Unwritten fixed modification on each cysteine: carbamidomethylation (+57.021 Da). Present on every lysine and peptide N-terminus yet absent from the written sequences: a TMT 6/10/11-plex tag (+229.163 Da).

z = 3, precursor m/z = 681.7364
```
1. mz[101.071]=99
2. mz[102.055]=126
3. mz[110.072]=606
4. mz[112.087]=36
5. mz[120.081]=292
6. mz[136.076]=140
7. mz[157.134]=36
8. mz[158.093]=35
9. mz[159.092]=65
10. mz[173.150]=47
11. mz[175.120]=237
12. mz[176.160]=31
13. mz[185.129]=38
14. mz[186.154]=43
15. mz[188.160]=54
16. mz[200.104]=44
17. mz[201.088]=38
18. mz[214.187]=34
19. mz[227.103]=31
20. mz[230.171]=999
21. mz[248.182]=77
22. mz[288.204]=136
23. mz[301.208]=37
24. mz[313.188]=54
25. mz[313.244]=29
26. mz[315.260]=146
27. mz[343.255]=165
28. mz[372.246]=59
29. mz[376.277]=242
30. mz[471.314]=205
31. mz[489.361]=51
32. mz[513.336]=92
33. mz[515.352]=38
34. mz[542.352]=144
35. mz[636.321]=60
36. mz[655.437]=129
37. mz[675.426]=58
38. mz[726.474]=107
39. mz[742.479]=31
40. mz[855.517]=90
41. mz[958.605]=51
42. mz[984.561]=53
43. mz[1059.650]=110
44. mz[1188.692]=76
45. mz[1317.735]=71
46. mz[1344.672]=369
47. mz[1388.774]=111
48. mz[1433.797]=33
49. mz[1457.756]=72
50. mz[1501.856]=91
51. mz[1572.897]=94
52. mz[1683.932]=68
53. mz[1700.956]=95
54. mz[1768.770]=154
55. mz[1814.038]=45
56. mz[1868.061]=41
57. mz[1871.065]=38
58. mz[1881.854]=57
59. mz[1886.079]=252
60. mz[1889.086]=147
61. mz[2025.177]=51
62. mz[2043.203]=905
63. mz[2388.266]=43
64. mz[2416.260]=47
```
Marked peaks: 101.071 (imm(Q)), 102.055 (imm(E)), 112.087 (imm(R-NH3)), 158.093 (y1-NH3), 175.120 (y1), 230.171 (intact tag), 313.188 (int QAL), 315.260 (a1), 343.255 (b1), 471.314 (b2), 515.352 (y2-NH3), 542.352 (b3), 655.437 (b4), 726.474 (b5), 742.479 (y4-NH3), 855.517 (b6), 958.605 (y6), 984.561 (b7), 1059.650 (y7), 1188.692 (y8), 1317.735 (y9), 1388.774 (y10), 1501.856 (y11), 1572.897 (y12), 1683.932 (y13-NH3), 1700.956 (y13), 2043.203 (precursor)
Sequence: IQALAEETAQNLKR [99%]
Modified residues: only the fixed ones; Elemental formula: C83[13C]8H157N23[15N]2O27; Theoretical neutral mass: 2042.1890 Da; Error: -0.8 ppm; Matched intensity: 54%; Bonds covered: 9 of 13; Protein match: Exocyst complex component 8 (EXOC8, Q8IYI6); Protein positions: 48-61; Order not fixed by the main ion series: A9-K13

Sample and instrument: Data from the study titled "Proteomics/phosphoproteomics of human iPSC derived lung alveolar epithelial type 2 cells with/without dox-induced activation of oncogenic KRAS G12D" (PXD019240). Taxonomy: Homo sapiens. The sample: strain: iPSC line with NKX2-1 GFP and SFTPC tdTomato reporters; material: iPSC-derived alveolar epithelial type 2 cells; genotype: doxycycline-inducible KRAS G12D in AAVS1; extract: whole proteome; tmt mix: doxycycline vs vehicle. Proteolytic enzyme: trypsin. Measurements were performed with Q Exactive HF-X as the instrument. Where isotope peaks gave a fragment's charge, it was converted to its singly charged m/z.